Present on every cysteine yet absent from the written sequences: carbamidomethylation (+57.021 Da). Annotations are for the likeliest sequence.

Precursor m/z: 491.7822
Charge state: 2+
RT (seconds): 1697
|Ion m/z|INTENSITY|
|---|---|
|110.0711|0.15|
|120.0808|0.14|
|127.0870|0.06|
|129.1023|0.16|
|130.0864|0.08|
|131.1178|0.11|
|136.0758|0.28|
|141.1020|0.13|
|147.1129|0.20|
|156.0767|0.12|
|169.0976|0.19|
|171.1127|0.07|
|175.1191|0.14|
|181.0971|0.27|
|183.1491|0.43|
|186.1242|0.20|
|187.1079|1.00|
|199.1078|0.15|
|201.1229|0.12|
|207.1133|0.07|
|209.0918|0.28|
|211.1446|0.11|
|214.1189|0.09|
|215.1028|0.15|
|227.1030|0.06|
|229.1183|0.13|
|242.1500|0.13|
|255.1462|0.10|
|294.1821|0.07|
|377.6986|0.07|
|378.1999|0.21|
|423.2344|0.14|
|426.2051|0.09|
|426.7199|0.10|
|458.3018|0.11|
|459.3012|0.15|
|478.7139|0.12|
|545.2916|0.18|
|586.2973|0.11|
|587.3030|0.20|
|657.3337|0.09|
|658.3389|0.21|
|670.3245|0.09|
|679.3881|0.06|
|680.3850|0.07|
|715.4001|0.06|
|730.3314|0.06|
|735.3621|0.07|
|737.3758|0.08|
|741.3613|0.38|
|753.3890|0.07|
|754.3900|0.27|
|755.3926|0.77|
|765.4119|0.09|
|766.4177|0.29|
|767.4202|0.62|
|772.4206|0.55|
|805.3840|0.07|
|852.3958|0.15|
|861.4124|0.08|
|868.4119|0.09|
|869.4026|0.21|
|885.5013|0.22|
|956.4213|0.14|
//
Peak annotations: 147.1129 (y1+), 545.2916 (y5+), 715.4001 (y7+), 772.4206 (y8+), 885.5013 (y9+), 211.1446 (b2+), 765.4119 (b8+), 129.1023 (y1-H2O+), 130.0864 (y1-NH3+), 201.1229 (y2-NH3+), 755.3926 (y8-NH3+), 378.1999 (y8-NH3++), 183.1491 (a2+)
Suggested sequence: PLGGLPETAK
Confidence: 99%
Modified residues: none
Calculated monoisotopic mass: 981.5495 Da
Precursor mass error: +0.4 ppm
Cleavages seen: 6 of 9
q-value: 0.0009
Protein match: Dystonin (Dst, Q91ZU6)
Residues: 6336-6345
Measured neutral mass: 981.550 Da
Order not shown by the fragments: G4-L5, P6-T8

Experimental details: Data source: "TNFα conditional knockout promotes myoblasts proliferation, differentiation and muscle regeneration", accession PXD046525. Sample origin: Mus musculus. Sample conditions: material: primary myoblasts; genotype: floxed control (Tnf flox); time: 2 days differentiation; extract: cytoplasmic protein fraction. The digest was prepared with trypsin. Acquisition details: instrument Orbitrap Exploris 480, fragmentation HCD.